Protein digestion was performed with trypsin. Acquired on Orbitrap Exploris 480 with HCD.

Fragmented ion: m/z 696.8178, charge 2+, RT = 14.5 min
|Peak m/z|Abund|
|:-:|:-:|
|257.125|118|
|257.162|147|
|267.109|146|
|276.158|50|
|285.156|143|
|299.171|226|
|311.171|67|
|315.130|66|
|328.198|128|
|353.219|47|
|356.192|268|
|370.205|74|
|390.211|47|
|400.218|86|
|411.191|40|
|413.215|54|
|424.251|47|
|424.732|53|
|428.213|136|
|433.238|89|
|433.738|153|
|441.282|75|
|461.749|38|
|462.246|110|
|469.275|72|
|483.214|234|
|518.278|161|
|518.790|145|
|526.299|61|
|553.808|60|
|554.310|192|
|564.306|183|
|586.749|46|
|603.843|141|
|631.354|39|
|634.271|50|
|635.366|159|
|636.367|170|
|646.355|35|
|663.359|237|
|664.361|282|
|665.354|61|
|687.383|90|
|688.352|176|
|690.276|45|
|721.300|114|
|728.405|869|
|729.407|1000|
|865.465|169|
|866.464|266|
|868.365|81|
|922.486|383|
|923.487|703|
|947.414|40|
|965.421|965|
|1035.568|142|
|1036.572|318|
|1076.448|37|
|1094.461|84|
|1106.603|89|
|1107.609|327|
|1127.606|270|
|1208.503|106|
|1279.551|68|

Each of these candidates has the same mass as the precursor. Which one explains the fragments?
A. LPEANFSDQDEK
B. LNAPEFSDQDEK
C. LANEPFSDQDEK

Answer: C
b and y ion matches: 5 for A, 7 for B and 11 for C.

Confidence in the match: 99%
Assignments:
276.158  y2
634.271  y5
721.300  y6
868.365  y7
965.421  y8
483.214  y8^2
1094.461  y9
1208.503  y10
1279.551  y11
299.171  b3
428.213  b4
947.414  y8-H2O
1076.448  y9-H2O
411.191  b4-NH3
400.218  a4
315.130  internal ANE
690.276  internal PFSDQD
Probable co-eluting peptide: GGAVALGHPIGASGAR (2+, m/z 695.88): b4 285.156, b5 356.192, y4 390.211, b6 469.275, b7 526.299, y7 631.354, b8 663.359, y8 728.405, y9 865.465, y10 922.486, y11 1035.568, y12 1106.603